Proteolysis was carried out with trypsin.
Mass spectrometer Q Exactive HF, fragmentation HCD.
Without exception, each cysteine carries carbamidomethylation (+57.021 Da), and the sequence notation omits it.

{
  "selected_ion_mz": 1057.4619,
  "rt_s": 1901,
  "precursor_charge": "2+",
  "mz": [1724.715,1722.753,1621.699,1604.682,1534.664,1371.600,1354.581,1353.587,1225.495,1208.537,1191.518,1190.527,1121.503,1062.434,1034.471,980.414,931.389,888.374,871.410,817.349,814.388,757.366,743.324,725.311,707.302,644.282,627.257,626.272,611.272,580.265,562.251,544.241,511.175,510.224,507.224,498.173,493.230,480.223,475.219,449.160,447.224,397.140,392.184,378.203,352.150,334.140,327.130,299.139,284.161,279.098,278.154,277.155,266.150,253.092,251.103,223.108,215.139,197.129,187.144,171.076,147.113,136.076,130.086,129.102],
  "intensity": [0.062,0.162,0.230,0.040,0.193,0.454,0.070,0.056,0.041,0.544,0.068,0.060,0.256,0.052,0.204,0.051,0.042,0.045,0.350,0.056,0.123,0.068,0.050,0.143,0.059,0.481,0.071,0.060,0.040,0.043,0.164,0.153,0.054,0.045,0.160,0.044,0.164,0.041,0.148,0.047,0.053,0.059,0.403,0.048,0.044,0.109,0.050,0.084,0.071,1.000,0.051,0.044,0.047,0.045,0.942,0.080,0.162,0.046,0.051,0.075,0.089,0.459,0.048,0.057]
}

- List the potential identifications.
  DYLTSYYSSYGGIHDNMK
Posterior probability: 99%
Alternative assignments: none

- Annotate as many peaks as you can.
  y1-H2O: 129.102
y1-NH3: 130.086
Y immonium: 136.076
y1: 147.113
LT-CO internal: 187.144
LT-H2O internal: 197.129
LT internal: 215.139
a2: 251.103
HD internal: 253.092
YL internal: 277.155
y2: 278.154
b2: 279.098
TSY-H2O internal: 334.140
TSY internal: 352.150
YLT internal: 378.203
b3: 392.184
b4-H2O: 475.219
IHDN internal: 480.223
b4: 493.230
HDNM internal: 498.173
y4: 507.224
b5-H2O: 562.251
b5: 580.265
y5-H2O: 626.272
y5-NH3: 627.257
y5: 644.282
b6-H2O: 725.311
b6: 743.324
y6: 757.366
y7: 814.388
y8: 871.410
b7-H2O: 888.374
y9: 1034.471
b9-H2O: 1062.434
y10: 1121.503
y11-H2O: 1190.527
y11-NH3: 1191.518
y11: 1208.537
b10-H2O: 1225.495
y12-H2O: 1353.587
y12-NH3: 1354.581
y12: 1371.600
y13: 1534.664
y14-NH3: 1604.682
y14: 1621.699

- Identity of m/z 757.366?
  The peak at m/z 757.366 belongs to y6, i.e. the last 6 residues (IHDNMK), charge 1+.